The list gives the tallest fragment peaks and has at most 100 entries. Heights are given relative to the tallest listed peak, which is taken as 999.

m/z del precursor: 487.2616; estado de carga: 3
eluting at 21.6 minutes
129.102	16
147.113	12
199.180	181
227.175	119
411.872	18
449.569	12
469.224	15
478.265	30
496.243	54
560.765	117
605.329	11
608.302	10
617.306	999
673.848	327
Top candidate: ILIETRGSEQGEK [very likely]
Modifications: none
Calculated mass: 1458.7678 Da
Error: -3.3 ppm
Bond coverage: 5 of 12
Measured neutral mass: 1458.763 Da
Residues the ladder does not order: T5-E12
Identified fragments: 129.102 y1-H2O | 147.113 y1 | 199.180 a2 | 227.175 b2 | 411.872 y11 3+ | 449.569 y12 3+ | 496.243 y9 2+ | 560.765 y10 2+ | 608.302 y11-H2O 2+ | 617.306 y11 2+ | 673.848 y12 2+

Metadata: The sample: run type: standard. The fragments were produced by HCD. No biological sample was used; the peptides were synthesised.